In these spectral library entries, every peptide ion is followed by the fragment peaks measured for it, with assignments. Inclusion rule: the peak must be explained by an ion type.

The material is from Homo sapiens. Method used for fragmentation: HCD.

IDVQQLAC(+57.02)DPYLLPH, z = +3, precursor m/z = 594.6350
101.07 ; intensité 14 <imm. Q>
110.07 ; intensité 42 <imm. H>
133.04 ; intensité 16 <imm. C(cam)>
136.08 ; intensité 52 <imm. Y>
156.08 ; intensité 39 <y1>
201.12 ; intensité 12 <a2>
229.12 ; intensité 14 <b2>
235.12 ; intensité 39 <y2-H2O>
253.13 ; intensité 100 <y2>
347.10 ; intensité 8 <int(AC(+57.02)D)>
366.21 ; intensité 9 <y3>
370.21 ; intensité 28 <y6(2+)>
374.21 ; intensité 19 <int(PYL)>
456.24 ; intensité 7 <b4>
471.22 ; intensité 7 <int(DVQQ)>
479.30 ; intensité 10 <y4>
487.29 ; intensité 11 <int(PYLL)>
584.30 ; intensité 23 <b5>
642.36 ; intensité 10 <y5>
697.39 ; intensité 12 <b6>
739.42 ; intensité 18 <y6>
Certainty: 0.99

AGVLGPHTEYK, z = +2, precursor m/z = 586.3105
110.07 ; intensité 27 <imm. H>
129.07 ; intensité 4 <b2>
129.10 ; intensité 23 <y1-H2O>
130.09 ; intensité 12 <y1-NH3>
136.08 ; intensité 4 <imm. Y>
147.11 ; intensité 18 <y1>
221.10 ; intensité 3 <int(HT-H2O)>
228.13 ; intensité 61 <b3>
235.12 ; intensité 6 <int(PH)>
239.11 ; intensité 6 <int(HT)>
292.14 ; intensité 3 <int(GPH)>
310.18 ; intensité 39 <y2>
387.69 ; intensité 7 <y6(2+)>
416.20 ; intensité 14 <y7(2+)>
439.22 ; intensité 3 <y3>
472.75 ; intensité 35 <y8(2+)>
540.27 ; intensité 15 <y4>
550.79 ; intensité 11 <y10(2+)>
577.31 ; intensité 7 <parent-H2O(2+)>
659.32 ; intensité 4 <y5-H2O>
677.32 ; intensité 14 <y5>
756.37 ; intensité 7 <y6-H2O>
774.38 ; intensité 42 <y6>
813.40 ; intensité 11 <y7-H2O>
831.40 ; intensité 100 <y7>
844.43 ; intensité 3 <b9-H2O>
862.44 ; intensité 12 <b9>
926.48 ; intensité 4 <y8-H2O>
944.48 ; intensité 45 <y8>
1025.51 ; intensité 4 <b10>
1043.55 ; intensité 3 <y9>
Certainty: 0.99

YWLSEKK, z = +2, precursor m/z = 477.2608
129.10 ; intensité 29 <y1-H2O>
130.09 ; intensité 2 <y1-NH3>
136.08 ; intensité 70 <imm. Y>
147.11 ; intensité 7 <y1>
159.09 ; intensité 14 <imm. W>
183.11 ; intensité 1 <int(LS-H2O)>
201.12 ; intensité 1 <int(LS)>
217.08 ; intensité 1 <int(SE)>
240.13 ; intensité 13 <int(EK-H2O)>
257.20 ; intensité 2 <y2-H2O>
258.15 ; intensité 5 <int(EK)>
275.21 ; intensité 25 <y2>
312.16 ; intensité 7 <int(LSE-H2O)>
322.16 ; intensité 63 <a2>
330.17 ; intensité 2 <int(LSE)>
345.18 ; intensité 5 <int(SEK)>
350.15 ; intensité 50 <b2>
386.24 ; intensité 5 <y3-H2O>
387.21 ; intensité 2 <y6-NH3(2+)>
395.73 ; intensité 8 <y6(2+)>
404.25 ; intensité 3 <y3>
458.26 ; intensité 6 <int(LSEK)>
463.24 ; intensité 2 <b3>
491.28 ; intensité 39 <y4>
586.36 ; intensité 11 <y5-H2O>
604.37 ; intensité 100 <y5>
772.43 ; intensité 2 <y6-H2O>
790.45 ; intensité 34 <y6>
Certainty: 0.99